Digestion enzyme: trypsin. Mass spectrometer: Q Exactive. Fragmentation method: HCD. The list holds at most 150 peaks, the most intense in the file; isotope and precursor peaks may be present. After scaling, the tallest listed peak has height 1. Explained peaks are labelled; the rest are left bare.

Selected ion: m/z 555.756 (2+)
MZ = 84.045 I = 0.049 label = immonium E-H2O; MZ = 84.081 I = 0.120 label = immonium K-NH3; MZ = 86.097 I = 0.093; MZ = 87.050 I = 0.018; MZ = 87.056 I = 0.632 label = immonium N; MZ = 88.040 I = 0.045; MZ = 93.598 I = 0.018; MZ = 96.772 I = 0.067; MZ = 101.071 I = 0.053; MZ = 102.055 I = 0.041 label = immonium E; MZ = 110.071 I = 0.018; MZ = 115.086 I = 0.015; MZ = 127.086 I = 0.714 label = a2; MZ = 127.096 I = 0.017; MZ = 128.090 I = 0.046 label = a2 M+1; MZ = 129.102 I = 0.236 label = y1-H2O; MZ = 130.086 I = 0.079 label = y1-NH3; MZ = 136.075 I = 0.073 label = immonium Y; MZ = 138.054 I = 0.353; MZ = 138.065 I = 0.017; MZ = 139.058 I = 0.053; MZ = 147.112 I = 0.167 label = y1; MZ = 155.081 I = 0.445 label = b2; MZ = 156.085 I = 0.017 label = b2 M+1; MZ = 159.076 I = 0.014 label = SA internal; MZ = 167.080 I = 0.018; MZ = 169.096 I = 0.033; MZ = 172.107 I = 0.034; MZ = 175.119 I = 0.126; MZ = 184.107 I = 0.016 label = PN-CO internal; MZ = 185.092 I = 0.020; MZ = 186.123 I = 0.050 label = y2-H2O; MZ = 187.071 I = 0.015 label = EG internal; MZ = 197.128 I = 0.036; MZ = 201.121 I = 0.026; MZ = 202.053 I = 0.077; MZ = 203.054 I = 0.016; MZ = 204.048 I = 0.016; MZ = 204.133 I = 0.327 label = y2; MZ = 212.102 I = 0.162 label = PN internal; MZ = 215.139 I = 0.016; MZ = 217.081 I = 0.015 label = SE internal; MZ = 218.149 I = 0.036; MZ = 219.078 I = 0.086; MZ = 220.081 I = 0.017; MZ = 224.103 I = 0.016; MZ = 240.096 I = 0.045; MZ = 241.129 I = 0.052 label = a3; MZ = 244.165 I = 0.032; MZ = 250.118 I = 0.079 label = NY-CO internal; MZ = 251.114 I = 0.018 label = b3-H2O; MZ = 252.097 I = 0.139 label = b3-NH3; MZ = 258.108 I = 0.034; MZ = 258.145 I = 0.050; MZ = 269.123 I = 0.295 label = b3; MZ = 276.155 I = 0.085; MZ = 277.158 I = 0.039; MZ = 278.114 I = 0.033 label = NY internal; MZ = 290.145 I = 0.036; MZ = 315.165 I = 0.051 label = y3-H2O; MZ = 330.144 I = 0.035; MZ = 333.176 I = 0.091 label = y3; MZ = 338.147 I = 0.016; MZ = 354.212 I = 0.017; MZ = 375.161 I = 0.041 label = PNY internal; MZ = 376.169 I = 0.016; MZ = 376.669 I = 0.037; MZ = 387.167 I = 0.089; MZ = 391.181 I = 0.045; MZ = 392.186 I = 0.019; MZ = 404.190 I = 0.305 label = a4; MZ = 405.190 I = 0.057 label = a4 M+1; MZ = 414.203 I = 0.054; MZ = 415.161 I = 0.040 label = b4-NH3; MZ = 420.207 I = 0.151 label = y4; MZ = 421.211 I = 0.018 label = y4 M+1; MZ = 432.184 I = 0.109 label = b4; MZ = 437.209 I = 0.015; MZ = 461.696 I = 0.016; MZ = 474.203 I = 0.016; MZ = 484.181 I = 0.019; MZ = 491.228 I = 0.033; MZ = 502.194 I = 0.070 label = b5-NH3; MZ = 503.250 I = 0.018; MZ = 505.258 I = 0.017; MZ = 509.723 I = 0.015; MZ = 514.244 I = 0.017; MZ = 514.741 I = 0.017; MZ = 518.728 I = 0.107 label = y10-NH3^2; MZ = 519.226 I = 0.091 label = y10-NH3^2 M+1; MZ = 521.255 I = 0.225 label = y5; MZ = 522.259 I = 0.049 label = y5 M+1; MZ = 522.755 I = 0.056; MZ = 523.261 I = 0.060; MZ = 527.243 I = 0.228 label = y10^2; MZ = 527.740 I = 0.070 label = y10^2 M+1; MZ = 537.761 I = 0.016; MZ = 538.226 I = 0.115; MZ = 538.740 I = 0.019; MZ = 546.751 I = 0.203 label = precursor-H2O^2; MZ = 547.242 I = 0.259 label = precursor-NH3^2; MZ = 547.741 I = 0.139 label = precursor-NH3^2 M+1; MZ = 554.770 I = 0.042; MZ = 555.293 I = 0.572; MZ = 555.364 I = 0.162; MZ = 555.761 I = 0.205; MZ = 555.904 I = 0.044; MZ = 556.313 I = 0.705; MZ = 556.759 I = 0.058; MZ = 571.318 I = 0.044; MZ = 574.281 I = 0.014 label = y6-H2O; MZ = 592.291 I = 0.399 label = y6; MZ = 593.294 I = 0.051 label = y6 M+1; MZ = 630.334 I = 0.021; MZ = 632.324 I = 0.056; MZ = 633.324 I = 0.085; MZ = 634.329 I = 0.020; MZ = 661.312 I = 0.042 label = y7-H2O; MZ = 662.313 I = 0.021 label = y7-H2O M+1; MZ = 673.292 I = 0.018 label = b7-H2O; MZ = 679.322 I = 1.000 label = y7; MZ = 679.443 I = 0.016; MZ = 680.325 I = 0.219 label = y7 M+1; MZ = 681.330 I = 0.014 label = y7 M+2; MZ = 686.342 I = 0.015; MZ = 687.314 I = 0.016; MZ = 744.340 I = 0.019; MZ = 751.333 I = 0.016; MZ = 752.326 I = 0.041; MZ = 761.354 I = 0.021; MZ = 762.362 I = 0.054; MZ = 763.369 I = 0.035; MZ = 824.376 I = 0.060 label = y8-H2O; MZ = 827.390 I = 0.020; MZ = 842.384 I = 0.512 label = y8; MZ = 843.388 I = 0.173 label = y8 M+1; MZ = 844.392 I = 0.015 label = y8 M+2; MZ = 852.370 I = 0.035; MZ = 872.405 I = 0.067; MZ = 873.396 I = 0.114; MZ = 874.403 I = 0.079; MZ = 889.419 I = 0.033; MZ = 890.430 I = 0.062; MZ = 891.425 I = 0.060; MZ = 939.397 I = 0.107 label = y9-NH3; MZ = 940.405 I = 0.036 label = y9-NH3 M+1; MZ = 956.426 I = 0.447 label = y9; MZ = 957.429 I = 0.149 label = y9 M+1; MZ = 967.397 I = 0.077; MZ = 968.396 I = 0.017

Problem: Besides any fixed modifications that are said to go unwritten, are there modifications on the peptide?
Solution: No.

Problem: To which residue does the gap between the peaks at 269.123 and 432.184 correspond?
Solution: Gap 163.061: tyrosine (Y), residue mass 163.063.

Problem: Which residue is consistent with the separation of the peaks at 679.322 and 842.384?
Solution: Spacing 163.062 -> tyrosine (Y), residue mass 163.063.

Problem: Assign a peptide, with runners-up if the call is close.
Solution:
- GPNYSATSEGK [0.99]